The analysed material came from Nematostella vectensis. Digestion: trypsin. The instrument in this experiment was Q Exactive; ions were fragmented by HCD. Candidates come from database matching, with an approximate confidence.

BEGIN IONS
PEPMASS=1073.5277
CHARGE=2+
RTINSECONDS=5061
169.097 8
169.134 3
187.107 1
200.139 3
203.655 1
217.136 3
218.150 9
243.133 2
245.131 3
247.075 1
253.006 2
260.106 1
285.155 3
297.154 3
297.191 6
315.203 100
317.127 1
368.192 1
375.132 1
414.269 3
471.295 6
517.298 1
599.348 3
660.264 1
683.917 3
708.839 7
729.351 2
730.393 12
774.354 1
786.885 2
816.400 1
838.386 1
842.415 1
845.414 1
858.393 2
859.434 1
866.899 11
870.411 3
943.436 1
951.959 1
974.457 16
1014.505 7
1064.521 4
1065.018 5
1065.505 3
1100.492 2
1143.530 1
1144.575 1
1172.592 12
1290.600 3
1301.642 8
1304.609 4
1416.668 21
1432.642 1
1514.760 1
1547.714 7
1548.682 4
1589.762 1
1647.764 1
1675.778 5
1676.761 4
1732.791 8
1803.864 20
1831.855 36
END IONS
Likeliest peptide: LMSIEREDVVEDMQGVPAK (99%)
Molecular formula: C90H152N24O32S2
Calculated monoisotopic mass: 2145.0446 Da
Matched intensity: 85%
Bonds covered: 13 of 18
Protein: Death domain-containing protein (NEMVEDRAFT_v1g237924, A7RFT1)
Residues: 480-498
Species: Nematostella vectensis
Observed mass: 2145.041 Da
Residues whose order the peaks leave open: L1-M2, S3-E5, A18-K19
Fragment ions:
- 169.097: int PA
- 200.139: y2-H2O
- 217.136: a2
- 218.150: y2
- 243.133: int IE
- 245.131: b2
- 247.075: int DM
- 260.106: int MQ
- 285.155: int QGV
- 297.191: y3-H2O
- 315.203: y3
- 317.127: int MQG
- 375.132: int DMQ
- 414.269: y4
- 471.295: y5
- 599.348: y6
- 708.839: b12²⁺
- 730.393: b6
- 774.354: b13²⁺
- 786.885: y14²⁺
- 838.386: b14²⁺
- 842.415: b7-NH3
- 845.414: y8
- 858.393: b15-NH3²⁺
- 859.434: b7
- 866.899: b15²⁺
- 974.457: b8
- 1064.521: precursor-H2O²⁺
- 1065.018: precursor-NH3²⁺
- 1172.592: b10
- 1301.642: b11
- 1416.668: b12
- 1547.714: b13
- 1647.764: a14
- 1675.778: b14
- 1732.791: b15
- 1803.864: a16
- 1831.855: b16